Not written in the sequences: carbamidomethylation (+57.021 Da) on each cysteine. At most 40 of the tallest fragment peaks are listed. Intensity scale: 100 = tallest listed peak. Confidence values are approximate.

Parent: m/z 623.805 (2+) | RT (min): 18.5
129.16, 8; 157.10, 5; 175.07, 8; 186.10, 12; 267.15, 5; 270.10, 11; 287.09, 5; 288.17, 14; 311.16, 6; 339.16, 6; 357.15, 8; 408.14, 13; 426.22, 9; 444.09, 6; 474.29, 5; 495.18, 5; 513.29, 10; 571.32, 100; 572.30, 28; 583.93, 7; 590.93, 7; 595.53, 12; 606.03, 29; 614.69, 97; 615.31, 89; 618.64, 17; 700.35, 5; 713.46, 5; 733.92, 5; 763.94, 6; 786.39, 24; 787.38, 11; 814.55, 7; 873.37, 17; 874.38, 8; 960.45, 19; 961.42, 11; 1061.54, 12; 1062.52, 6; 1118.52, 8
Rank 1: QGTSSSQPGELR
Assignment confidence: 99%
Mods: none
Explained intensity: 62%
Cleavages seen: 9 of 11
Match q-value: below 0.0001
Source protein: Bridge-like lipid transfer protein family member 1 (Bltp1, A2AAE1)
Position in protein: 3521-3532
Neutral mass: 1245.595 Da
Residues the ladder does not order: S6-Q7, G9-E10
Peak labels: {"y1-H2O": 157.10, "y1": 175.07, "b2": 186.10, "b3-NH3": 270.10, "b3": 287.09, "y2": 288.17, "b4-NH3": 357.15, "b5-NH3": 444.09, "y4": 474.29, "y5": 571.32, "y5 iso1": 572.30, "parent-H2O^2": 614.69, "y7": 786.39, "y7 iso1": 787.38, "y8": 873.37, "y8 iso1": 874.38, "y9": 960.45, "y9 iso1": 961.42, "y10": 1061.54, "y10 iso1": 1062.52, "y11": 1118.52}

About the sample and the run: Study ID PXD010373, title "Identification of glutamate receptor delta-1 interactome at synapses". Derived from Mus musculus. Conditions of this sample: strain: Swiss; material: brain synaptic membrane fraction; time: postnatal day 15; extract: immunoprecipitation, on-bead tryptic digest. The digest was prepared with trypsin. Spectra were recorded on Orbitrap Fusion Lumos using HCD fragmentation. The fragment scans are low resolution (about ±0.5 m/z).